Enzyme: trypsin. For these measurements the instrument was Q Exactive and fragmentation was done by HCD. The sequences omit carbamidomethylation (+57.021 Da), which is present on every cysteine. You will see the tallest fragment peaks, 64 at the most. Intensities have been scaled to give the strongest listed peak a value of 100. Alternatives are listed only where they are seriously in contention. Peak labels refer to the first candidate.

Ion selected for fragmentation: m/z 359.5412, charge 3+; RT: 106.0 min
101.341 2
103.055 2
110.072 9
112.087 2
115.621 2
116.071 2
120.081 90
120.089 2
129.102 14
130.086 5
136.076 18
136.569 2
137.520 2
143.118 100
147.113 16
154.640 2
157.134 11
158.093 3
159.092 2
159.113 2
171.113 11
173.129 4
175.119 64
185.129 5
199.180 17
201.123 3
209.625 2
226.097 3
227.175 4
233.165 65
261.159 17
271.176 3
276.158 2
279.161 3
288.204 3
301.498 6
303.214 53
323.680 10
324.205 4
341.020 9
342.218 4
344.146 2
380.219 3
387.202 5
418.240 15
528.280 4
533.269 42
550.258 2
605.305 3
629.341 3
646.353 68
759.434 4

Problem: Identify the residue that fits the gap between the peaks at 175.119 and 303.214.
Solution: A residue mass of 128.095, that of lysine (K), matches the observed gap of 128.095.

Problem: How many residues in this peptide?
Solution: Residues: 9.

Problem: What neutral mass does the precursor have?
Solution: Evaluating 3 × (m/z − 1.00728) gives 1075.602 Da.

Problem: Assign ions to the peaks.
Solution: 175.119: y1 +R; 303.214: y2 +K; 418.240: y3 +D; 209.625: y3^2; 533.269: y4 +D; 646.353: y5 +I; 323.680: y5^2; 759.434: y6 +I; 380.219: y6^2; 171.113: b2 +GL; 158.093: y1-NH3; 143.118: a2; 199.180: int II-CO; 227.175: int II; 233.165: int LF-CO; 261.159: int LF; 344.146: int IDD; 112.087: immonium R-NH3; 120.081: immonium F

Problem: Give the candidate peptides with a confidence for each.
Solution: GLFIIDDKR, 0.99

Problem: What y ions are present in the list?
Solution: y1, y2, y3, y4, y5 and y6.

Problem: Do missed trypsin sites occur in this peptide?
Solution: Cleavage was missed after K8, for a total of 1.

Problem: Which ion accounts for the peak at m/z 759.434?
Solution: The peak at m/z 759.434 comes from y6, that is, the last 6 residues (IIDDKR), charge 1+.

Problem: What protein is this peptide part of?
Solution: thioredoxin-dependent peroxiredoxin (PRDX4, A0A8V0XCV1, Gallus gallus), residues 211 to 219.